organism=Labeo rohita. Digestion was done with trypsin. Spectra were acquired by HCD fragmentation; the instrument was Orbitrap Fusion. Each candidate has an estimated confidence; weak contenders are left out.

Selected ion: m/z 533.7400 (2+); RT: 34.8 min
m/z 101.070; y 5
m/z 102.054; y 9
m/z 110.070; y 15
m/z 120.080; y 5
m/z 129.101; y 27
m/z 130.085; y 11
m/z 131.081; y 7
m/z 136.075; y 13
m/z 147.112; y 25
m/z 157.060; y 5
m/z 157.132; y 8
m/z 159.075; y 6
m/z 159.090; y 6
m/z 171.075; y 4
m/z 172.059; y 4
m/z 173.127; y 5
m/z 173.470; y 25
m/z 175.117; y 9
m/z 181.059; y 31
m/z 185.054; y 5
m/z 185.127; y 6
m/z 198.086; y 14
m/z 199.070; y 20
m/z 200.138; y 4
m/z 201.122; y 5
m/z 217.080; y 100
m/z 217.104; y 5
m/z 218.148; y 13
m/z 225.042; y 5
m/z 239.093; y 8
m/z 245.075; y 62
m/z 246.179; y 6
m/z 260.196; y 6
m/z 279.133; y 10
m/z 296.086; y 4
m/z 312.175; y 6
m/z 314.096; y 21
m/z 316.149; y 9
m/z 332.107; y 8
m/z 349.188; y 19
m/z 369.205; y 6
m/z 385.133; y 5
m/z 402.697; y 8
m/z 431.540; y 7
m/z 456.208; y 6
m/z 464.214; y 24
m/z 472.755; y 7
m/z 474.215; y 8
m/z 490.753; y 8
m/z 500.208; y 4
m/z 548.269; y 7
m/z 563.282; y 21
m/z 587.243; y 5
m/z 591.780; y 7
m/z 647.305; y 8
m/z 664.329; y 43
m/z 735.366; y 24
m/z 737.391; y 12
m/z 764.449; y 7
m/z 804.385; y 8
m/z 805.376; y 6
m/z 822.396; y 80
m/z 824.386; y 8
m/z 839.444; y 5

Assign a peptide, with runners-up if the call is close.
DESATVDMAK
Chance of being right: 99%

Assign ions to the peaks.
147.11: y1
218.15: y2
349.19: y3
464.21: y4
563.28: y5
664.33: y6
735.37: y7
822.40: y8
245.08: b2
332.11: b3
129.10: y1-H2O
130.09: y1-NH3
200.14: y2-H2O
201.12: y2-NH3
647.31: y6-NH3
804.39: y8-H2O
805.38: y8-NH3
402.70: y8-H2O²⁺
314.10: b3-H2O
385.13: b4-H2O
217.08: a2
131.08: int. SA-CO
159.08: int. SA
316.15: int. TVD
102.05: imm. E

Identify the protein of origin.
Annexin (ROHU_024301, A0A498MM94), residues 353 to 362 (shared; other genes: 1).

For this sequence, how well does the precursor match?
The m/z calculates to 533.7397, so the error is +0.6 ppm.